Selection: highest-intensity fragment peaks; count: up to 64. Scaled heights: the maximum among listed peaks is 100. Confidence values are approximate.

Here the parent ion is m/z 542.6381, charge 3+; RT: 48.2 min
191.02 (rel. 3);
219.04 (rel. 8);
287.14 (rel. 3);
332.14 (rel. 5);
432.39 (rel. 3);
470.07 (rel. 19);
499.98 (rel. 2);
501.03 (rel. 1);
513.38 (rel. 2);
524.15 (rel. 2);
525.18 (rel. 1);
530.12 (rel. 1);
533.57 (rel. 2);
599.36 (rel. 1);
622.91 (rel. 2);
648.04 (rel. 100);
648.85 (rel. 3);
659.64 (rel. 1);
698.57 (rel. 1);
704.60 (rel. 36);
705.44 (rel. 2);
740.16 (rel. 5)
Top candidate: FALPDGRQDIPVVAK
Confidence: 0.99
Modified residues: none | Precursor error: -0.7 ppm | Intensity explained: 86% | Backbone bonds with an ion: 2 of 14 | Residues whose order the peaks leave open: F1-A2, P4-K15
Peak identities: 191.02 -> a2, 219.04 -> b2, 332.14 -> b3, 432.39 -> y12^3, 470.07 -> y13^3, 648.04 -> y12^2, 704.60 -> y13^2

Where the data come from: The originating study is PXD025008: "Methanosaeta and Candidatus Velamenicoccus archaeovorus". Differential ultracentrifugation (10 000 S and 100 S), protein extraction, SDS-PAGE with 10 slices per lane, in-gel trypsin digestion, C18 ZipTip cleanup, Easy-nLC II nano-HPLC with LTQ Orbitrap Velos MS/MS. Sample details: run type: fraction series; organism: Methanosaeta and Candidatus Velamenicoccus archaeovorus (enrichment culture); material: cells; medium: methanogenic medium with limonene as carbon source; fraction: gel slice 10. Proteolytic enzyme: trypsin. Mass spectrometer: LTQ Orbitrap Velos. Fragmentation method: CID. Expect fragment mass errors of up to 0.5 m/z.